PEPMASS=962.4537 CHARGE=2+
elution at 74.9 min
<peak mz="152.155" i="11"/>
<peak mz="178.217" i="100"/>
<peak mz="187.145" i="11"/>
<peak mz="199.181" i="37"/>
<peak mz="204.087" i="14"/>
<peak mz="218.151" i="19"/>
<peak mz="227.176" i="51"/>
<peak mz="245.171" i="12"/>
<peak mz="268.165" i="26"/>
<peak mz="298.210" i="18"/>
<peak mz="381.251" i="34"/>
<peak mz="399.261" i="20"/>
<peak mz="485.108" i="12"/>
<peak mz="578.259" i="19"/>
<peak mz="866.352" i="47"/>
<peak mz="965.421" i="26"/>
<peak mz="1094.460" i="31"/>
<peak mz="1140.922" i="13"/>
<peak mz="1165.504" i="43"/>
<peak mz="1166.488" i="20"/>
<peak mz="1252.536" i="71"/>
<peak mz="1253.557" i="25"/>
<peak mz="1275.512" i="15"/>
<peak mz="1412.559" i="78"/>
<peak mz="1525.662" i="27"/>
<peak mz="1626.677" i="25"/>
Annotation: a2 at 199.181, y2 at 218.151, b2 at 227.176, b3 at 298.210, b4-H2O at 381.251, b4 at 399.261, y5 at 578.259, y7 at 866.352, y8 at 965.421, y9 at 1094.460, y10 at 1165.504, y11 at 1252.536, y12 at 1412.559, y13 at 1525.662, y14 at 1626.677
ID: LLATLC(cam)SAEVC(cam)QC(cam)AEGK(me) (55%); LLATLC(cam)SAEVC(cam)QC(cam)AE(me)GK (20%)

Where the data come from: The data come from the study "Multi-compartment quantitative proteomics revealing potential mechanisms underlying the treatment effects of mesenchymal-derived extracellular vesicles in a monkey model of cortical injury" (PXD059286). Organism of origin: Macaca mulatta. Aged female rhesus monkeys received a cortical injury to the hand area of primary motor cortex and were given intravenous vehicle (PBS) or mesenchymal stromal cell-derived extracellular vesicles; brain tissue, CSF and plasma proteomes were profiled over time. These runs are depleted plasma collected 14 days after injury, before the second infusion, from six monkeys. Sample conditions: material: depleted plasma; health: cortical injury of primary motor cortex; time: 14 days after injury (before second infusion). Proteins were proteolysed with trypsin. The measurements used Orbitrap Fusion Lumos as the mass spectrometer and HCD for fragmentation.